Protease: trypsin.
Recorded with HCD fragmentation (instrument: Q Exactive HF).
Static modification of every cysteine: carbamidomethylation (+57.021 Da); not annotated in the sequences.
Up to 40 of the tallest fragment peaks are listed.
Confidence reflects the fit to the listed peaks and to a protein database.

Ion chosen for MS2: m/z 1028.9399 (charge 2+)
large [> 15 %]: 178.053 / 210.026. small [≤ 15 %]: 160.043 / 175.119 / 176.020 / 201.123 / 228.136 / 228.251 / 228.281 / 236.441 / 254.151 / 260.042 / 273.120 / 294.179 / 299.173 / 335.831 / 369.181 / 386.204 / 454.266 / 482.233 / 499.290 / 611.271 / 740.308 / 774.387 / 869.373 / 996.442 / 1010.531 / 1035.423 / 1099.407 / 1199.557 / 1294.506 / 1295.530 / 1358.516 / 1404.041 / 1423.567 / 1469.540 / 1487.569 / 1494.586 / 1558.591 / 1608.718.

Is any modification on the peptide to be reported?
Yes, the peptide bears oxidation on M15.

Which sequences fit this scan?
ISANLAECVDDEEEM(+15.99)STK
Confidence: 99%

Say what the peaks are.
| m/z | ion |
|---|---|
| 482.233 | y(4) |
| 611.271 | y(5) |
| 740.308 | y(6) |
| 869.373 | y(7) |
| 1099.407 | y(9) |
| 1358.516 | y(11) |
| 1487.569 | y(12) |
| 1558.591 | y(13) |
| 201.123 | b(2) |
| 386.204 | b(4) |
| 499.290 | b(5) |
| 1294.506 | y(11)-CH4SO |
| 1469.540 | y(12)-H2O |
| 1494.586 | y(13)-CH4SO |
| 254.151 | b(3)-H2O |
| 369.181 | b(4)-NH3 |
| 273.120 | int. SAN |
| 299.173 | int. ANL |

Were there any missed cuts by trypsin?
It has none.

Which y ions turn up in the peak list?
y4, y5, y6, y7, y9, y11, y12 and y13.